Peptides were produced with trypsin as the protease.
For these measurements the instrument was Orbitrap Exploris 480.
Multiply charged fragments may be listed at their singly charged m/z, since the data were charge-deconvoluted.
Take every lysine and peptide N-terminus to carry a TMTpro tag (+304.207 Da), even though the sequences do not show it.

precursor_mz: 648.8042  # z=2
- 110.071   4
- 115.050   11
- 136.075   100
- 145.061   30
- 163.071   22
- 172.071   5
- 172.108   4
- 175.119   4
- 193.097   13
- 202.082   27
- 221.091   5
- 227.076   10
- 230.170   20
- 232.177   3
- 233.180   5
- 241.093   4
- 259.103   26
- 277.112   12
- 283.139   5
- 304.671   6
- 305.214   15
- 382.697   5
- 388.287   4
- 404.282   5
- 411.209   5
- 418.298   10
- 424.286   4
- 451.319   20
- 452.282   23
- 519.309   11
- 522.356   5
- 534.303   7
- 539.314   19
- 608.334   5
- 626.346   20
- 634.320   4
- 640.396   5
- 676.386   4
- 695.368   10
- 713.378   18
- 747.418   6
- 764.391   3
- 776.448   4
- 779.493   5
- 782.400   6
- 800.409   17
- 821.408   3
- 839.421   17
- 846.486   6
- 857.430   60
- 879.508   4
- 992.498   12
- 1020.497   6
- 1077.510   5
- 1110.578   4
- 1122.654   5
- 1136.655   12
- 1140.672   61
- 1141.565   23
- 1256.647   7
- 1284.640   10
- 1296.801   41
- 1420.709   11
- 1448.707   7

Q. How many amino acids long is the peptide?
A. Residue count: 11.

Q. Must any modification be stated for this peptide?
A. No, none.

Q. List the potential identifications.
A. FSSSSGYGGGS
Estimated confidence: 99%

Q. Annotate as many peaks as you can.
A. 115.050: int. GG; 136.075: immonium Y; 145.061: y2-H2O; 163.071: y2; 172.071: int. GGG; 193.097: int. GY-CO; 202.082: y3-H2O; 221.091: int. GY; 259.103: y4-H2O; 277.112: y4; 305.214: intact tag; 424.286: a1; 452.282: b1; 539.314: b2; 608.334: b3-H2O; 626.346: b3; 695.368: b4-H2O; 713.378: b4; 782.400: b5-H2O; 800.409: b5; 839.421: b6-H2O; 857.430: b6; 992.498: a7; 1020.497: b7; 1077.510: b8

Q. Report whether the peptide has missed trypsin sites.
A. No site was missed.

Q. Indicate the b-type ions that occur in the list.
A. b1, b2, b3, b4, b5, b6, b7 and b8.

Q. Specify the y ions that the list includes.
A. y2 and y4.

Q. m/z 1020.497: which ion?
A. That's b7 at m/z 1020.497, in other words the first 7 residues (FSSSSGY), charge 1+.